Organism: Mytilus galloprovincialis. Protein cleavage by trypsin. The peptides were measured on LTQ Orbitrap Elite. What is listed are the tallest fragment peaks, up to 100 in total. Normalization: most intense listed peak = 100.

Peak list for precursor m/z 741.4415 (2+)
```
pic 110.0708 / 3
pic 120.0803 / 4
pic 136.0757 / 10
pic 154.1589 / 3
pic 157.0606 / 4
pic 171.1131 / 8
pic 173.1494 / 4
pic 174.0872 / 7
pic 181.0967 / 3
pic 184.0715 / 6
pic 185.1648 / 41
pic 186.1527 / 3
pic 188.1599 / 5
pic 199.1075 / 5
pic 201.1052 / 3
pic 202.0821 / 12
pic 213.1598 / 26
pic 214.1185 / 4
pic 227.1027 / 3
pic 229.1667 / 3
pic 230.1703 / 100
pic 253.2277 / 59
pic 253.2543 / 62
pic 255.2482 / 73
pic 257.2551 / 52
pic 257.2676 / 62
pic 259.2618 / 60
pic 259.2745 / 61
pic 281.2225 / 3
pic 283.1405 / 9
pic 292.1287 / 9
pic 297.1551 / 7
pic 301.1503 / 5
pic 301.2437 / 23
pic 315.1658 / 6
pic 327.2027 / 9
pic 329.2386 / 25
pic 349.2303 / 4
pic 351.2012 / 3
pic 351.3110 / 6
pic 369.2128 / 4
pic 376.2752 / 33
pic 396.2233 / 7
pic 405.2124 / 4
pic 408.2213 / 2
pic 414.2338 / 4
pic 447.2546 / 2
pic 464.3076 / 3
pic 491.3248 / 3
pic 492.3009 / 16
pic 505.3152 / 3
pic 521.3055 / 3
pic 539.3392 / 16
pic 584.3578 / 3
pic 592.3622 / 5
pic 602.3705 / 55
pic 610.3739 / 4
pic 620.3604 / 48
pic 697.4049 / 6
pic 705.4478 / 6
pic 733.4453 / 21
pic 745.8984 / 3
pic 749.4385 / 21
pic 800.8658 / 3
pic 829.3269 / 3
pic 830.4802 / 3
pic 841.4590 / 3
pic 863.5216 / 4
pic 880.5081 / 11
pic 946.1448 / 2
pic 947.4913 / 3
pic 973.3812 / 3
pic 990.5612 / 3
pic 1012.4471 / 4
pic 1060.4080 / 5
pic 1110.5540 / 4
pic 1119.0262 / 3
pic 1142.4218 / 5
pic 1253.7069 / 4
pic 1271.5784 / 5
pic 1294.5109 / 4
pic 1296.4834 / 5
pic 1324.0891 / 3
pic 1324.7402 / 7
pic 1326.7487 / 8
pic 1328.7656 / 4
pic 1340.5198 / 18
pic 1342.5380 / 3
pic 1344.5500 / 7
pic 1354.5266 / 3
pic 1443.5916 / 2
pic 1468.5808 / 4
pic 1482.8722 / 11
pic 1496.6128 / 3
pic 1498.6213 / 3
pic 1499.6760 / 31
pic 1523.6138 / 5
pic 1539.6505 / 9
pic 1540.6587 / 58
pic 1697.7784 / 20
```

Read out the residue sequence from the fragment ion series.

The uncharged mass of the precursor at m/z 741.4415 (2+) is 1480.868 Da.

Here is the y series, read from the C-terminus and starting from water plus a proton (19.018):
y1 376.2752: +357.2574 = K(+229.16)
y2 505.3152: +129.0400 = E
y3 602.3705: +97.0553 = P
y4 749.4385: +147.0680 = F
Subtracting the last y ion from MH+: 732.44 = a gap of unknown composition

b ions: N-terminus first, starting mass one proton (1.007):
b1 329.2386: +328.2313 = V with the terminal +229.16
b2 492.3009: +163.0623 = Y
b3 620.3604: +128.0595 = Q
b4 733.4453: +113.0849 = L/I
b5 880.5081: +147.0628 = F
How far from the last b ion to MH+ minus water? 583.36 = a gap of unknown composition

Peptide: (tmt)-VYQIFPEK(tmt) | calculated mass: 1480.870 Da. The masses do not tell L from I, so that choice is not read from the ladders.

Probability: 0.99
Annotated peaks: 230.1703 intact tag | 602.3705 y3 | 620.3604 b3 | 376.2752 y1 | 329.2386 b1 | 301.2437 a1 | 749.4385 y4 | 733.4453 b4 | 492.3009 b2 | 880.5081 b5 | 136.0757 imm. Y | 705.4478 a4 | 592.3622 a3 | 120.0803 imm. F | 405.2124 internal YQI | 464.3076 a2 | 505.3152 y2 | 584.3578 y3-H2O